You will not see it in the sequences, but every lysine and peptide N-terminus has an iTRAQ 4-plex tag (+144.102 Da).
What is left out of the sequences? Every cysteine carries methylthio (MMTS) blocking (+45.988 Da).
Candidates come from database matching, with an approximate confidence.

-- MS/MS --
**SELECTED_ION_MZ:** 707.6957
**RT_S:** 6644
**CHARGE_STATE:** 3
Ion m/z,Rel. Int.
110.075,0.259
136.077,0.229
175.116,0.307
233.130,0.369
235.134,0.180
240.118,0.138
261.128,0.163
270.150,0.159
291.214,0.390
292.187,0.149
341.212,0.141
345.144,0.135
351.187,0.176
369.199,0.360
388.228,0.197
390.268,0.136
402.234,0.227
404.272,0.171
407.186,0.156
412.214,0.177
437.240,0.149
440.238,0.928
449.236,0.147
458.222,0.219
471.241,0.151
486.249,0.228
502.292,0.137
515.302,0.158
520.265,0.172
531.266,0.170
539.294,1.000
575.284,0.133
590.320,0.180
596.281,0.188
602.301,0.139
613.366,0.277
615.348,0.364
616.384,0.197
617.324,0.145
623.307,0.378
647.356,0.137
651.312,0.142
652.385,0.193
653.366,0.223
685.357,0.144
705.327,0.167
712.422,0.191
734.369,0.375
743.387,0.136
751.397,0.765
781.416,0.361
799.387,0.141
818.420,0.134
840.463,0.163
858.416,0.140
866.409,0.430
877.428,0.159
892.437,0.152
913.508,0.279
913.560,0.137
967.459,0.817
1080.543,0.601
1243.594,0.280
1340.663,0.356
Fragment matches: 175.116 = y1 | 751.397 = y5 | 866.409 = y6 | 967.459 = y7 | 1080.543 = y8 | 1243.594 = y9 | 1340.663 = y10 | 369.199 = b2 | 440.238 = b3 | 652.385 = b5 | 734.369 = y5-NH3 | 351.187 = b2-H2O | 341.212 = a2 | 458.222 = LTDQ internal | 136.077 = Y immonium
Sequence: SHAVIEPYLTDQWYVR
Match confidence: 99%
Modifications: only the fixed ones
Elemental formula: C96[13C]3H145N24[15N]O27
Calculated monoisotopic mass: 2120.0813 Da
Precursor mass error: -7.5 ppm
Cleavages seen: 10 of 15
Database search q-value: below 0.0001
Protein's organism: Acidithiobacillus ferrooxidans
Neutral mass: 2120.065 Da

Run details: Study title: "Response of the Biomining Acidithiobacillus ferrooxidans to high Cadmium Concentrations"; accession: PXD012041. This one is from Acidithiobacillus ferrooxidans ATCC 53993. Sample details: strain: ATCC 53993; material: cells; itraq mix: control (114), adapted to 100 mM CdSO4 (115), 60 min shock in 75 mM CdSO4 (116). Enzymatic digestion was performed using trypsin. Measurements were performed with TripleTOF 5600 as the instrument.